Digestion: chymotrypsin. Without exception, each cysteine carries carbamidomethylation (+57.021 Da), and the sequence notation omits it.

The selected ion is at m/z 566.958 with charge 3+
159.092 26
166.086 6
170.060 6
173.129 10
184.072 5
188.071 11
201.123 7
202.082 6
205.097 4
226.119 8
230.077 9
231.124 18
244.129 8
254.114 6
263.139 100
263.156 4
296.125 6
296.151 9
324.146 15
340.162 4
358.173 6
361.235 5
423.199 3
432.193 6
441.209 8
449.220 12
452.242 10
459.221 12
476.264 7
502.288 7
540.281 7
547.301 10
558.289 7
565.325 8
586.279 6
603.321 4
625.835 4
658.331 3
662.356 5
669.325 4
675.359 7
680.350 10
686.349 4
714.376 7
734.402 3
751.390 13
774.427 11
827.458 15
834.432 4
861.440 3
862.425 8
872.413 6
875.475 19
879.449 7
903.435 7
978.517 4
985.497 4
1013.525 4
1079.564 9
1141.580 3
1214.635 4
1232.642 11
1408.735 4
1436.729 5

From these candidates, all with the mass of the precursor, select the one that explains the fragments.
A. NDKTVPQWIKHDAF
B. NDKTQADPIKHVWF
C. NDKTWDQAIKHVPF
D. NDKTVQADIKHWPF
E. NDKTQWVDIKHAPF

(D)
b and y ions that find a matching peak: 6 for A, 4 for B, 7 for C, 17 for D and 7 for E.

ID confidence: very strong, 99%
Matched peaks: 263.139 y(2), 159.092 Imm-W, 827.458 y(6), 324.146 int(HW), 459.221 b(4), 449.220 y(3), 1232.642 b(11)-H2O, 173.129 int(TV-CO), 452.242 int(KHW), 230.077 b(2), 296.151 int(HW-CO), 441.209 b(4)-H2O, 244.129 int(DK), 565.325 int(IKHW), 714.376 y(5), 558.289 b(5), 201.123 int(TV), 540.281 b(5)-H2O, 358.173 b(3), 202.082 a(2), 586.279 y(4), 872.413 b(8), 166.086 y(1), 1436.729 b(12), 1013.525 y(8), 686.349 b(6), 1408.735 a(12), 625.835 b(11)²⁺, 669.325 b(6)-NH3, 340.162 b(3)-H2O, 985.497 b(9), 1141.580 y(9)